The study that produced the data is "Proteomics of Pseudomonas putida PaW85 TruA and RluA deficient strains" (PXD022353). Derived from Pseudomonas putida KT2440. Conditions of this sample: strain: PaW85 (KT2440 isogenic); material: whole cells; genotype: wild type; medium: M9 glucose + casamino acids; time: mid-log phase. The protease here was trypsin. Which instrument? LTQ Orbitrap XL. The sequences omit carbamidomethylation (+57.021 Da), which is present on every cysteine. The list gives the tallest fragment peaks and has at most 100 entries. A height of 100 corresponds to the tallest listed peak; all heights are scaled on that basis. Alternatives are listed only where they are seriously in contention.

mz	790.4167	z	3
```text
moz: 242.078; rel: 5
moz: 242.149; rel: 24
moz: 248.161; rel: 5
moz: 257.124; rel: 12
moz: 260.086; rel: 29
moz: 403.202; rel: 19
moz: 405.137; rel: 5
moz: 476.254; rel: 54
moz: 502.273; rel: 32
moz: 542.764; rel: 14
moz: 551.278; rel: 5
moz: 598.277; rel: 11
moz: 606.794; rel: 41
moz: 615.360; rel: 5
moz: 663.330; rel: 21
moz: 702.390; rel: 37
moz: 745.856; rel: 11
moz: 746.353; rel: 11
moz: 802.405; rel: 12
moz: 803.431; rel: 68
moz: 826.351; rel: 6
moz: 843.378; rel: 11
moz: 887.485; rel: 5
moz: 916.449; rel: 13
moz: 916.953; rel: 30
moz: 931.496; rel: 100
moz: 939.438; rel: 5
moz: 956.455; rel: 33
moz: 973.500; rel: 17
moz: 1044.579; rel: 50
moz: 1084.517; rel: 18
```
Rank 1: QFFHDPALQQLIQTSLVNNR (almost certain)
Formula: C106H165N31O31
Monoisotopic mass: 2368.2288 Da
Precursor error: -0.2 ppm
Explained intensity: 72%
Bond coverage: 11 of 19
From protein: Probable efflux pump outer membrane protein TtgC (ttgC, Q88N32)
Position in protein: 58-77
Neutral mass: 2368.228 Da
Order not fixed by the main ion series: Q1-A7, N18-R20
Peaks accounted for: y8+ = 931.496; y7+ = 803.431; y9+ = 1044.579; b10++ = 606.794; y6+ = 702.390; b8+ = 956.455; y4+ = 502.273; int(LQ) = 242.149; b11++ = 663.330; y3+ = 403.202; b9+ = 1084.517; b9++ = 542.764; int(QQ) = 257.124; b7+ = 843.378; b10-NH3++ = 598.277; b7-NH3+ = 826.351; y5+ = 615.360; b8-NH3+ = 939.438